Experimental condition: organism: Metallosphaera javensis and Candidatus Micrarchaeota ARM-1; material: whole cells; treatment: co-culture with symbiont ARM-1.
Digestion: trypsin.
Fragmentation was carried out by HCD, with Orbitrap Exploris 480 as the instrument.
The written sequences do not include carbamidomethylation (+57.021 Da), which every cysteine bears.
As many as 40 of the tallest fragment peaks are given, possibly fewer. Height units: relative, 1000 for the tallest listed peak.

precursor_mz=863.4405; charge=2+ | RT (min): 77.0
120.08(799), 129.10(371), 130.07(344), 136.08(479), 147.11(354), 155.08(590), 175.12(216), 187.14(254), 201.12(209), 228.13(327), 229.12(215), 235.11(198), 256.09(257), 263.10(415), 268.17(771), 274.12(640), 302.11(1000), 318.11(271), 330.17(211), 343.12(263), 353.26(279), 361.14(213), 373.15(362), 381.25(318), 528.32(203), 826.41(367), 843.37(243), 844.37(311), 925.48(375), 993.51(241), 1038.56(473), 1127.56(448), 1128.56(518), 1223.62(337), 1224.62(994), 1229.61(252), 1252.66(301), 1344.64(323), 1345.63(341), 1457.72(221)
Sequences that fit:
1. DSGTLDVIVNMSYALK (highly likely, 90%)
Error: +0.6 ppm
Bond coverage: 6 of 15
Neutral mass: 1724.866 Da
Assigned peaks: imm. Y = 136.08; y9+ = 1038.56; y8+ = 925.48; y1-H2O+ = 129.10; y7+ = 826.41; y1+ = 147.11; y11+ = 1252.66; b4+ = 361.14